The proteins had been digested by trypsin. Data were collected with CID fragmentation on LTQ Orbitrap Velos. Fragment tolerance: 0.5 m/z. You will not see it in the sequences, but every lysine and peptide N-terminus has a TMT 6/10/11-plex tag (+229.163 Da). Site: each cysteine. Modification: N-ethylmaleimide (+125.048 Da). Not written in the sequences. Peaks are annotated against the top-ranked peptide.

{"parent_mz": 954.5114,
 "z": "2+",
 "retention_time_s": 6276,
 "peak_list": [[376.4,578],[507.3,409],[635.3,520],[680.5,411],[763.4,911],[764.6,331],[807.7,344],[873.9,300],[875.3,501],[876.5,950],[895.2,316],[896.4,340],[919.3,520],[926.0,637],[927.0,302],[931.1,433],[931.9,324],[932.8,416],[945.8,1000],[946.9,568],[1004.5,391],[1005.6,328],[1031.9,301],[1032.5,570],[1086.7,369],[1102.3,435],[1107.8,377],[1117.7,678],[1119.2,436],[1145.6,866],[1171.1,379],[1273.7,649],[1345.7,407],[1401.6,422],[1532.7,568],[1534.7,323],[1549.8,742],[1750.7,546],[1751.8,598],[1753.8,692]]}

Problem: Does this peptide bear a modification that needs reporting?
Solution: No.

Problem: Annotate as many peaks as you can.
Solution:
- y1, 376.4
- y2, 507.3
- y3, 635.3
- y4, 763.4
- y5, 876.5
- y7, 1117.7
- y8, 1345.7
- y10, 1549.8
- b5, 919.3
- b6, 1032.5
- b7, 1145.6
- b8, 1273.7
- b9, 1401.6
- b10, 1532.7
- p-H2O^2, 945.8

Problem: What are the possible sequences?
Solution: EGFCQLLQQMK (99%)

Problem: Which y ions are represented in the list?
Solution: y1, y2, y3, y4, y5, y7, y8 and y10.